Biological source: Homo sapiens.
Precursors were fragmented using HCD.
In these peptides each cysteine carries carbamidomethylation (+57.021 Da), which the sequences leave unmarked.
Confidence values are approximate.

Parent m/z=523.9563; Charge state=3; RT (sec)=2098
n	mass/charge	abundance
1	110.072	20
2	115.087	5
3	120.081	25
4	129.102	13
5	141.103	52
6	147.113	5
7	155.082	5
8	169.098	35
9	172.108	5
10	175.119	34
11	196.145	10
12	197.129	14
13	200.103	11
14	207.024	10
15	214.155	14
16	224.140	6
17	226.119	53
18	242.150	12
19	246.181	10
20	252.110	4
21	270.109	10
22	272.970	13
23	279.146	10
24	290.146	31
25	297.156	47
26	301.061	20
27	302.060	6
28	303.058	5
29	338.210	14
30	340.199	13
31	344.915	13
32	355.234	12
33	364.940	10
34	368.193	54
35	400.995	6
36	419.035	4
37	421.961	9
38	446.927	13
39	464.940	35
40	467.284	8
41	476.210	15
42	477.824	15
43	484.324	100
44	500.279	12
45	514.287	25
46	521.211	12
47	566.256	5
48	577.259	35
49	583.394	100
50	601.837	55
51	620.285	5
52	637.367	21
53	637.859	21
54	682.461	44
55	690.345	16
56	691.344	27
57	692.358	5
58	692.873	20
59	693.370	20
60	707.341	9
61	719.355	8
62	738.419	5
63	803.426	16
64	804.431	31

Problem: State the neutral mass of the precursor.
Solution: The value is 1568.847 Da, the product of (m/z − 1.00728) and 3.

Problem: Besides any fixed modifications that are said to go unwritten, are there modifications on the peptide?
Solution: No.

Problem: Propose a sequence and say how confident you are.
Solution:
- APQAPGDNHVVPVLR, probability 99%

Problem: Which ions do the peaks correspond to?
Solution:
110.072: imm(H)
141.103: a2
155.082: internal PG
169.098: b2
172.108: internal QA-CO
175.119: y1
197.129: internal VP
200.103: internal QA
226.119: internal PQ
252.110: internal NH
270.109: internal PGD
279.146: b3-H2O
297.156: b3
340.199: a4
368.193: b4
467.284: y8(2+)
484.324: y4
500.279: y14(3+)
521.211: internal PGDNH
566.256: internal PQAPGD
583.394: y5
601.837: y11(2+)
682.461: y6
692.873: y13-NH3(2+)
693.370: y13-NH3(2+) M+1